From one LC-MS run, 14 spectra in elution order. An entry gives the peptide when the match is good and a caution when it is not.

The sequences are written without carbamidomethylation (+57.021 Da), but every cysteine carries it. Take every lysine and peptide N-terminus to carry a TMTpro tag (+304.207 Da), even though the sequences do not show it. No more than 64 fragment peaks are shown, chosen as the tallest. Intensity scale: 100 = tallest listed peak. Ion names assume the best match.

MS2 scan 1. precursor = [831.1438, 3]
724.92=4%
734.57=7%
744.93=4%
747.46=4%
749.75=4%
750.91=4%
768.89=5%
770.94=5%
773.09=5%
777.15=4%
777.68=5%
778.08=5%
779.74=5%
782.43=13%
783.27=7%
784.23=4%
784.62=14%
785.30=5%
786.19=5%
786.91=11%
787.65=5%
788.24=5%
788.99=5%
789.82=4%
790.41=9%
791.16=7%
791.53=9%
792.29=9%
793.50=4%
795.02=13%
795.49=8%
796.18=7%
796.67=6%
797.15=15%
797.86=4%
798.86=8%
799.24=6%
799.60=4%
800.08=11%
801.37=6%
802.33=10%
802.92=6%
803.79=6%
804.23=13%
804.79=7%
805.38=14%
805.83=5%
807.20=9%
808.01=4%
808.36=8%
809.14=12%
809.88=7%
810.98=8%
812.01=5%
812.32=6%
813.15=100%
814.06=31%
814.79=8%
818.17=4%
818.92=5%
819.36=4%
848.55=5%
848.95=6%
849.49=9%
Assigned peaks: no ion series assigned
Peptide call: unassigned

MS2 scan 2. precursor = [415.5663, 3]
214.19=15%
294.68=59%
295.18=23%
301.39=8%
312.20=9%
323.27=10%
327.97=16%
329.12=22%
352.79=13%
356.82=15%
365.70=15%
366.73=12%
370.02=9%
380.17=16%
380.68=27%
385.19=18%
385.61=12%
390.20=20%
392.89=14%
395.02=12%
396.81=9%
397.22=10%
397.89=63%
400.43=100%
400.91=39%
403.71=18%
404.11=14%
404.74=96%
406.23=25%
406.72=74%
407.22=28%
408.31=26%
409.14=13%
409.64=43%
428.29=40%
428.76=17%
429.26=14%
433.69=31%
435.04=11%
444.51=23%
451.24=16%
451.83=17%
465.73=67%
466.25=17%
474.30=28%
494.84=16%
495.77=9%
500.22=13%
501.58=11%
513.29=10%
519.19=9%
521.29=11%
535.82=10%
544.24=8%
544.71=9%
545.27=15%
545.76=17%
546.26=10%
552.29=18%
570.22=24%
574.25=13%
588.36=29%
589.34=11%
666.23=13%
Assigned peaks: no ion series assigned
Peptide call: unidentified

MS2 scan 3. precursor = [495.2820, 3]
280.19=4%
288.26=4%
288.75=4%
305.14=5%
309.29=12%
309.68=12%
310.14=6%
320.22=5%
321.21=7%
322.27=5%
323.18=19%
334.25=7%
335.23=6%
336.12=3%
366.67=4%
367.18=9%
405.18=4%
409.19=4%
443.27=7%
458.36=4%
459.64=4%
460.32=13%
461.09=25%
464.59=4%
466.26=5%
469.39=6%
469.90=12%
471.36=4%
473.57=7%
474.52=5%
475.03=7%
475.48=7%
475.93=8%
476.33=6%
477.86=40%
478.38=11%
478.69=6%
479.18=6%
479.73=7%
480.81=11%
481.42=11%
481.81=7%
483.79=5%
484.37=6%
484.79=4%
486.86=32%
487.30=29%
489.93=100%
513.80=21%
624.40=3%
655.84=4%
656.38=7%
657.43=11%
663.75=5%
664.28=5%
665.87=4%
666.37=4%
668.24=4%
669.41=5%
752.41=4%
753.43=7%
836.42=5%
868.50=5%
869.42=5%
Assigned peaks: no ion series assigned
Peptide call: unassigned

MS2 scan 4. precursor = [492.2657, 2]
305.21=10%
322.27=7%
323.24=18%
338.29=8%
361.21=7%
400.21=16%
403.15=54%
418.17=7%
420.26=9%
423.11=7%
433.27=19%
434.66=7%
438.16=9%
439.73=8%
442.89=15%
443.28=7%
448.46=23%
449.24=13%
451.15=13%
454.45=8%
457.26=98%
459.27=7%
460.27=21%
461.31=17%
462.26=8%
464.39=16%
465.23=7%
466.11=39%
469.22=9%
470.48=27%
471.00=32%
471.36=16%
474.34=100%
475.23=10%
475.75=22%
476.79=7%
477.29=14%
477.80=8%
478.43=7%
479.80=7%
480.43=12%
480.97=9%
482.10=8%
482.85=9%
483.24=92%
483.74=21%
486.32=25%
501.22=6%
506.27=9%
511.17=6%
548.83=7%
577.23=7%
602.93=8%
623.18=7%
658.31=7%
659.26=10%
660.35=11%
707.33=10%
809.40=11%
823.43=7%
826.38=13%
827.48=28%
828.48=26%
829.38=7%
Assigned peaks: no ion series assigned
Peptide call: none found

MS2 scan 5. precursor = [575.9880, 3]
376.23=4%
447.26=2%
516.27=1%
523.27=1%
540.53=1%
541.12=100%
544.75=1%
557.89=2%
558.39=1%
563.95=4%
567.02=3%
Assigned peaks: no ion series assigned
Peptide call: no confident match

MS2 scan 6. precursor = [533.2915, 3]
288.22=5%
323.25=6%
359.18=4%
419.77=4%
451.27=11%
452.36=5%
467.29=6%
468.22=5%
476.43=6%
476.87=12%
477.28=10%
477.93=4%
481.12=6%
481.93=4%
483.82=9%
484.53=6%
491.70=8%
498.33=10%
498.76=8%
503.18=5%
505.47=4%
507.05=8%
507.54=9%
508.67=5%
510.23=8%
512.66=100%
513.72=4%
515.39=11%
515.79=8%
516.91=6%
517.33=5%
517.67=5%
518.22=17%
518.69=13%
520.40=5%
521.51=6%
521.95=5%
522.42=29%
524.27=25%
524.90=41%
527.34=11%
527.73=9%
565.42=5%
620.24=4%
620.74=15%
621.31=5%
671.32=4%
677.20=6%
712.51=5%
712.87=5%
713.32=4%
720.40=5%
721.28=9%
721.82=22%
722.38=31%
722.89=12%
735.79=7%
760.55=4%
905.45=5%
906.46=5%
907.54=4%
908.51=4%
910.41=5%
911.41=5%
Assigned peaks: no ion series assigned
Peptide call: no reliable match

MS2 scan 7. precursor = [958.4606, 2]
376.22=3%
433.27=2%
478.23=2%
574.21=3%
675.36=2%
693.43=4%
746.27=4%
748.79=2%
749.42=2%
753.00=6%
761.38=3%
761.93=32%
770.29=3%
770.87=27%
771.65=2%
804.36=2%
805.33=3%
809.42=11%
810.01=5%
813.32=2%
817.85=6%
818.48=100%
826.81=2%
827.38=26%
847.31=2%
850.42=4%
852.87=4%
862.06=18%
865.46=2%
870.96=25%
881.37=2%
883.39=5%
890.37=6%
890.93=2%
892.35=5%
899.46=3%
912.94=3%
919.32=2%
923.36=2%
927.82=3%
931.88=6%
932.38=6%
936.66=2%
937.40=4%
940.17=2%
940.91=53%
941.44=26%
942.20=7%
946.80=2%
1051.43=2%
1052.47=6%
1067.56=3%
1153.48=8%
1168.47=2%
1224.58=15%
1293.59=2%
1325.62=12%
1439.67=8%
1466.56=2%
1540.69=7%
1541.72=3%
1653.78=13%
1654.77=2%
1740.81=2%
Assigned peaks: no ion series assigned
Peptide call: unassigned

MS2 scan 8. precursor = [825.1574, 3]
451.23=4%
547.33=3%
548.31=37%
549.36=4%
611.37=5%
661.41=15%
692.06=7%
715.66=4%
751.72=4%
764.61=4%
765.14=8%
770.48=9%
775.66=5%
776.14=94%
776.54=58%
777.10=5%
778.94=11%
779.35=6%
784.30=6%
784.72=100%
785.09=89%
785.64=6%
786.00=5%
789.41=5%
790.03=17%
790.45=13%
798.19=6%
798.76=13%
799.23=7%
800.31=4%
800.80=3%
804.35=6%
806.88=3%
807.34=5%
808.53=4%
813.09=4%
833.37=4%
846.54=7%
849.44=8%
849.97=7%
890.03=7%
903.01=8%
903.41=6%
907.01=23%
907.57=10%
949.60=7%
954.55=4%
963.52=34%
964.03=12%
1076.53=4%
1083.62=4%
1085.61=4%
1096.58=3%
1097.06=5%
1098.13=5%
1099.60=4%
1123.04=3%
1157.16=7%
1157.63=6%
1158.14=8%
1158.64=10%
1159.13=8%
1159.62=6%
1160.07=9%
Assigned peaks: no ion series assigned
Peptide call: no reliable match

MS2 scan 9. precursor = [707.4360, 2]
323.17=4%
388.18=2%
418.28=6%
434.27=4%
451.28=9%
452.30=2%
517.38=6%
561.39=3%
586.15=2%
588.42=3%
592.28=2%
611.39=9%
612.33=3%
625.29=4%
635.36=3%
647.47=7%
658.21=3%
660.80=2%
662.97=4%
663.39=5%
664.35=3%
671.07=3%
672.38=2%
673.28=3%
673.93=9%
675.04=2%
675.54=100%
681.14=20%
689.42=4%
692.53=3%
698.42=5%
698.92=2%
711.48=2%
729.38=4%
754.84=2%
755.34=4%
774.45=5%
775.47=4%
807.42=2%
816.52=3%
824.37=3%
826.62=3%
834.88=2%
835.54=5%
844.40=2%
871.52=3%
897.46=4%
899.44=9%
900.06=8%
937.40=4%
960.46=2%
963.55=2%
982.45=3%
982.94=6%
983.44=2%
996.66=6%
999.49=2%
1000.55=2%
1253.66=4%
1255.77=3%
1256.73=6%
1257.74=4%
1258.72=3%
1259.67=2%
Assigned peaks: 451.28 y_1 +K | 711.48 y_3 +LM(ox) | 897.46 y_5 +AD | 996.66 y_6 +V | 418.28 b_1 +L | 517.38 b_2 +V | 588.42 b_3 +A | 816.52 b_5 +DL | 963.55 b_6 +M(ox) | 434.27 y_1-NH3 | 698.42 prec-H2O++ | 452.30 y_1 isotope
Peptide call: LVADLM(ox)K - fairly confident, 85%
Mods: oxidation on M6

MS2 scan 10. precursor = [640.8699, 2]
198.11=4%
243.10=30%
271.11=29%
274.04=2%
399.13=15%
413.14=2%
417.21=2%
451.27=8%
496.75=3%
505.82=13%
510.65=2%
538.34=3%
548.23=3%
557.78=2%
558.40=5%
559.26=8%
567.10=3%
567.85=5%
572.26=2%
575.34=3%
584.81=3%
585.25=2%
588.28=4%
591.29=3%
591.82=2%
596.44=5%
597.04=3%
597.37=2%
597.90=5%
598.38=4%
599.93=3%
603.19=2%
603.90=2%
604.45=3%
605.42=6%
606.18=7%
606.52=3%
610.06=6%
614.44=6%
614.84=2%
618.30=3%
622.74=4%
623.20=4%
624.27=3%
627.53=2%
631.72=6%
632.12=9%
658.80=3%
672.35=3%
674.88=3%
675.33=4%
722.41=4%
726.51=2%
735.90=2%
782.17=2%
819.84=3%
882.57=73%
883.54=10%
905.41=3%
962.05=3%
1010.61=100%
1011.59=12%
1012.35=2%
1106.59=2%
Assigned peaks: no ion series assigned
Peptide call: unidentified

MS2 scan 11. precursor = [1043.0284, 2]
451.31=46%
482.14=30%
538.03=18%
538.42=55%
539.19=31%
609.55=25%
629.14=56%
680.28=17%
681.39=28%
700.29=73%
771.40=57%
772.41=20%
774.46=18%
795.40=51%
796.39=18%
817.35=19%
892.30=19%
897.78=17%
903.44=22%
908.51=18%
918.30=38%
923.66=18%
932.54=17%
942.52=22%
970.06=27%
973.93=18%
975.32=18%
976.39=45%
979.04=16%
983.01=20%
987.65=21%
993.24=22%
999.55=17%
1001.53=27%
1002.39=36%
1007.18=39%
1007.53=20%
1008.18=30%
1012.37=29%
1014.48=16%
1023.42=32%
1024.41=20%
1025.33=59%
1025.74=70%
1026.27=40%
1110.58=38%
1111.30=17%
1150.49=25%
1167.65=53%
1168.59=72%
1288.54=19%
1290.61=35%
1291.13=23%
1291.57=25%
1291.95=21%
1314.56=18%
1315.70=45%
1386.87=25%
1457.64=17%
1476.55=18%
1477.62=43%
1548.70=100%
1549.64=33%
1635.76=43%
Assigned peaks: no ion series assigned
Peptide call: not identified

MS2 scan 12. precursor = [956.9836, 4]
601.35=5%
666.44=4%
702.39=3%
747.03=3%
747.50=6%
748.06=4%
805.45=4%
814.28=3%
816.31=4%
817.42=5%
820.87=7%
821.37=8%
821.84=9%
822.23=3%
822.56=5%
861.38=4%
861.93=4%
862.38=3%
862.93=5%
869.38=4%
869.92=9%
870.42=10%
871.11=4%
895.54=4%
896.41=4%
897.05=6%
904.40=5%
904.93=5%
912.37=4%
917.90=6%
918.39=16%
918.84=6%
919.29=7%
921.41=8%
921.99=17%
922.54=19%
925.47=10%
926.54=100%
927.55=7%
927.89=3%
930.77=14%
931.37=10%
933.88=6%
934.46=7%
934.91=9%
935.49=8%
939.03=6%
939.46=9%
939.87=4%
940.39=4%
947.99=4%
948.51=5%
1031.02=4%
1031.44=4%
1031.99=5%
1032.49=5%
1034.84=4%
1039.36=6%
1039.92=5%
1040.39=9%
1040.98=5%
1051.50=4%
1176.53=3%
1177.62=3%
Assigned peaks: no ion series assigned
Peptide call: unidentified

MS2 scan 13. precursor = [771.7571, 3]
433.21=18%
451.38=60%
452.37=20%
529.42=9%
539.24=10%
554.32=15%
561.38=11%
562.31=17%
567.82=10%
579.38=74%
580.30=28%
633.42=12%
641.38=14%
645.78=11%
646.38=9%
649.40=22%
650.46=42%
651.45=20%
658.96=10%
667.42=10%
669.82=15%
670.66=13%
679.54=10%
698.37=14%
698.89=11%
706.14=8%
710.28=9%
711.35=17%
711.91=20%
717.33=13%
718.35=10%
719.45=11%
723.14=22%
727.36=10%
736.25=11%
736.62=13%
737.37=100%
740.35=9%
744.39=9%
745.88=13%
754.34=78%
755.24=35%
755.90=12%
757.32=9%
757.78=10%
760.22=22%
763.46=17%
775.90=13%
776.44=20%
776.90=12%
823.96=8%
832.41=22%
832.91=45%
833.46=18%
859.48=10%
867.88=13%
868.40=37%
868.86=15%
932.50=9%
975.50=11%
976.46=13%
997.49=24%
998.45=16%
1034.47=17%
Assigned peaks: no ion series assigned
Peptide call: not identified

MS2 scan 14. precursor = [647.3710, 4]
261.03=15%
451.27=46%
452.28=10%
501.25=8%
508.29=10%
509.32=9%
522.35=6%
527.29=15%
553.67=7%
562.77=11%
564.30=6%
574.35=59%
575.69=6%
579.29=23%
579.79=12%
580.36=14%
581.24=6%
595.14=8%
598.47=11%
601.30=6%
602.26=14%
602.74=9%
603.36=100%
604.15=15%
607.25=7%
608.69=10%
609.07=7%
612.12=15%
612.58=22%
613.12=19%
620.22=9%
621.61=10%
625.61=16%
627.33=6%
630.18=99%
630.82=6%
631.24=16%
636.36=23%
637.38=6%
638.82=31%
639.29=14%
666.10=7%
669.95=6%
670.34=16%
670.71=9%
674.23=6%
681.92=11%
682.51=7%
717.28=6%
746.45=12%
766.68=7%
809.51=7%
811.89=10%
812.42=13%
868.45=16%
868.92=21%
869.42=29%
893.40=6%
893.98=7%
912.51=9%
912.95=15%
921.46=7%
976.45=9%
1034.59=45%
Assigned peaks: no ion series assigned
Peptide call: no reliable match

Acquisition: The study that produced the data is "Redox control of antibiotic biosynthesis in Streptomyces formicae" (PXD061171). The biological source of the sample is Streptomyces formicae. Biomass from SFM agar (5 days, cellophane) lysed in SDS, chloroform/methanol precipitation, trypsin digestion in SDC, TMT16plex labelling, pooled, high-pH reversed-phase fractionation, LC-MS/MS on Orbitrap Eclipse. The sample: material: whole-cell biomass; medium: SFM agar; time: 5 days growth. Enzyme used for proteolysis: trypsin. Instrument used: Orbitrap Eclipse. Fragmentation used: CID. Expect fragment mass errors of up to 0.5 m/z.